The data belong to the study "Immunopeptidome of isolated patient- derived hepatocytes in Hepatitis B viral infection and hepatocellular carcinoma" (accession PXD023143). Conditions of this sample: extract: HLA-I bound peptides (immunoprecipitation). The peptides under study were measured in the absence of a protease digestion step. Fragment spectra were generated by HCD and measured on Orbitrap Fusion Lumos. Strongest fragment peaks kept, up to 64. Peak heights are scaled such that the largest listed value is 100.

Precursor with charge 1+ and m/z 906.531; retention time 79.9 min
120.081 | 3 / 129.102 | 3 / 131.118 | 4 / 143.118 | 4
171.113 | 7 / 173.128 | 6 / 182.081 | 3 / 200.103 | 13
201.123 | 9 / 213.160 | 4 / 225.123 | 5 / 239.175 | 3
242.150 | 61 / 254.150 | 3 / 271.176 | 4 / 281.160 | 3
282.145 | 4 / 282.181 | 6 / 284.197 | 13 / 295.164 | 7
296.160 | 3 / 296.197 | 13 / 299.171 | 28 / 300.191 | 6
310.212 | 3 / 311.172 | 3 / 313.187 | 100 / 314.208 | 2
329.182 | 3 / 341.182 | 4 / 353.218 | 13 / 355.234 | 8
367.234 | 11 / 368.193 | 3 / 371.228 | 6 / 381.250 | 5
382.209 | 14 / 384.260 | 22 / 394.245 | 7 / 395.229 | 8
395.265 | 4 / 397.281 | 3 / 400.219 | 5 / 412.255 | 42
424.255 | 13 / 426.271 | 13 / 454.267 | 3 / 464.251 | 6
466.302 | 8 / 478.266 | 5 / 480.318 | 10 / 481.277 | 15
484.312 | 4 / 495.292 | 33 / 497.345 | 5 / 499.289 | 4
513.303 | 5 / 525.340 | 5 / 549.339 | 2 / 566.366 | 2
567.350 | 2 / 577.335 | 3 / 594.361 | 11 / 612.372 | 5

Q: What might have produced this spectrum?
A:
#1 IQAVLSLY [highly likely]

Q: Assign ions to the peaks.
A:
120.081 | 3 [?] / 129.102 | 3 [?] / 131.118 | 4 [?] / 143.118 | 4 [?]
171.113 | 7 [?] / 173.128 | 6 [?] / 182.081 | 3 [y1] / 200.103 | 13 [?]
201.123 | 9 [?] / 213.160 | 4 [?] / 225.123 | 5 [?] / 239.175 | 3 [?]
242.150 | 61 [b2] / 254.150 | 3 [?] / 271.176 | 4 [?] / 281.160 | 3 [?]
282.145 | 4 [?] / 282.181 | 6 [int VLS-H2O] / 284.197 | 13 [int AVL] / 295.164 | 7 [y2]
296.160 | 3 [?] / 296.197 | 13 [int LSL-H2O] / 299.171 | 28 [int QAV] / 300.191 | 6 [int VLS]
310.212 | 3 [?] / 311.172 | 3 [?] / 313.187 | 100 [b3] / 314.208 | 2 [int LSL]
329.182 | 3 [?] / 341.182 | 4 [?] / 353.218 | 13 [?] / 355.234 | 8 [?]
367.234 | 11 [?] / 368.193 | 3 [?] / 371.228 | 6 [int AVLS] / 381.250 | 5 [?]
382.209 | 14 [?] / 384.260 | 22 [a4] / 394.245 | 7 [b4-H2O] / 395.229 | 8 [b4-NH3]
395.265 | 4 [?] / 397.281 | 3 [?] / 400.219 | 5 [?] / 412.255 | 42 [b4]
424.255 | 13 [?] / 426.271 | 13 [?] / 454.267 | 3 [?] / 464.251 | 6 [?]
466.302 | 8 [?] / 478.266 | 5 [?] / 480.318 | 10 [?] / 481.277 | 15 [?]
484.312 | 4 [?] / 495.292 | 33 [?] / 497.345 | 5 [a5] / 499.289 | 4 [?]
513.303 | 5 [?] / 525.340 | 5 [b5] / 549.339 | 2 [?] / 566.366 | 2 [?]
567.350 | 2 [?] / 577.335 | 3 [?] / 594.361 | 11 [?] / 612.372 | 5 [b6]

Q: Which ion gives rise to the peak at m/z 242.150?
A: It is b2 at m/z 242.150: the first 2 residues (IQ), charge 1+.

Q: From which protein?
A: Actin, cytoplasmic 2 (ACTG1, P63261), residues 136 to 143 (shared; other genes: 8).

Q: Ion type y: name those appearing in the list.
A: y1 and y2.